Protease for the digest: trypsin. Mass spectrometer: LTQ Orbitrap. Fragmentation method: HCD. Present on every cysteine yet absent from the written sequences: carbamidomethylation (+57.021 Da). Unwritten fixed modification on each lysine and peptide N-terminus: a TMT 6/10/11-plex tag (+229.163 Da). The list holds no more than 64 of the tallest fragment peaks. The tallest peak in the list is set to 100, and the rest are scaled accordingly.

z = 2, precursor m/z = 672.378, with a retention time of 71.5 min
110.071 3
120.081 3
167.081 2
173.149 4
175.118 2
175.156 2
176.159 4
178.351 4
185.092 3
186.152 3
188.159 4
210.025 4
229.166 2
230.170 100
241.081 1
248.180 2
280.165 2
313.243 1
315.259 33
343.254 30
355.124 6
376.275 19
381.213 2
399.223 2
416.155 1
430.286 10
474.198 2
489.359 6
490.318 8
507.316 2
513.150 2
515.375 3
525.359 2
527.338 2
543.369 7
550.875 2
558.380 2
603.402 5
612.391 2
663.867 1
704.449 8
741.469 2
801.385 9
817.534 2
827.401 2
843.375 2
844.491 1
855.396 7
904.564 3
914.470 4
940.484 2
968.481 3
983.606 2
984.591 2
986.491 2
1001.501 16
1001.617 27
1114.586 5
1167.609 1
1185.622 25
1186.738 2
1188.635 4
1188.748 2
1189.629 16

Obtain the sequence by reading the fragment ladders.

The neutral mass calculated from the precursor m/z 672.378 and charge 2+ is 1342.741 Da.

y series, reading in from the C-terminus, initial value water plus a proton (19.018):
y1 376.275: +357.257 = K(+229.16)
y2 507.316: +131.041 = M
y4 801.385: +294.069 = a mass that would fit M(+15.99) + M(+15.99)
y5 914.470: +113.085 = L/I
y6 1001.501: +87.031 = S
Interval from the last y ion to the full peptide (MH+): 342.25 = L/I with the terminal +229.16

b ions, from the N-terminus, starting at a proton (1.007):
b1 343.254: +342.247 = L/I with the terminal +229.16
b2 430.286: +87.032 = S
b3 543.369: +113.083 = L/I
b 968.481: +425.112 = residues left unassigned
MH+ - H2O - last b ion: 357.26 = K(+229.16)

From these steps alone: LSL[294.069]MK. Mass does not tell L from I, so L stands for either.

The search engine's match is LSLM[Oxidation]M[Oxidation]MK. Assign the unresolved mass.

- M[Oxidation]M[Oxidation]: calculated 294.071, observed 294.069
Total: 1342.743 Da calculated, 1342.741 Da from the precursor.

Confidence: 90%
Marked peaks: 230.17 whole tag, 315.26 a1, 343.25 b1, 376.28 y1, 430.29 b2, 507.32 y2, 515.38 a3, 525.36 b3-18, 543.37 b3, 663.87 p-17^2+, 801.39 y4, 914.47 y5, 940.48 a6, 968.48 b6, 1001.50 y6